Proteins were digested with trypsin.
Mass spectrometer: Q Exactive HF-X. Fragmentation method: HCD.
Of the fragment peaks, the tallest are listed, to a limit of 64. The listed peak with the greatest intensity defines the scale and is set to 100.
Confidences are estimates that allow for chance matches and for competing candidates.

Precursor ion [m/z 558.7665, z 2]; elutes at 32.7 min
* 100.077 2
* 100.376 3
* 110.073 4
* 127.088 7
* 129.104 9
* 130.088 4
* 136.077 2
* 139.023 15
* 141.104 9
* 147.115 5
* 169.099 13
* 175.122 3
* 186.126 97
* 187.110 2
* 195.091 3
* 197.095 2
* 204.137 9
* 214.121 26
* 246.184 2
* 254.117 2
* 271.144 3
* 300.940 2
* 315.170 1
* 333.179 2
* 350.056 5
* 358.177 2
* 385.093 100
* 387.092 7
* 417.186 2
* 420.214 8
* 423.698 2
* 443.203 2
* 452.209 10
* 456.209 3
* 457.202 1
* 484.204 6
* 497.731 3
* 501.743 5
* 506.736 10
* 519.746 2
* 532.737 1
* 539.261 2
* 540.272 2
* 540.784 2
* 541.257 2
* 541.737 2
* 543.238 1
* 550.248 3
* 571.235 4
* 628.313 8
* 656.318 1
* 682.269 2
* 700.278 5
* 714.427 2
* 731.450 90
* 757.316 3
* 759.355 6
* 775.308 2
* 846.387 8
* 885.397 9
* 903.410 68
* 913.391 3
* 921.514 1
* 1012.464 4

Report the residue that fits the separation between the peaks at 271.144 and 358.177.
The peaks are 87.033 apart, matching serine (S) with residue mass 87.032.

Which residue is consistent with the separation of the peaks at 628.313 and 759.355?
A gap of 131.042 fits methionine (M), residue mass 131.040.

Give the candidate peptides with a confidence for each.
#1 NVGSMAHSEGK 0.99

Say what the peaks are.
147.115 -> y1, 204.137 -> y2, 333.179 -> y3, 420.214 -> y4, 628.313 -> y6, 759.355 -> y7, 846.387 -> y8, 423.698 -> y8^2+, 903.410 -> y9, 452.209 -> y9^2+, 501.743 -> y10^2+, 214.121 -> b2, 271.144 -> b3, 358.177 -> b4, 913.391 -> b9, 457.202 -> b9^2+, 129.104 -> y1-H2O, 130.088 -> y1-NH3, 187.110 -> y2-NH3, 315.170 -> y3-H2O, 539.261 -> y5-H2O, 885.397 -> y9-H2O, 443.203 -> y9-H2O^2+, 197.095 -> b2-NH3, 254.117 -> b3-NH3, 186.126 -> a2, 550.248 -> parent-NH3^2+, 110.073 -> imm. H

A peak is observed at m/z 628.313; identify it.
Peak at m/z 628.313, assigned y6: the last 6 residues (AHSEGK), charge 1+.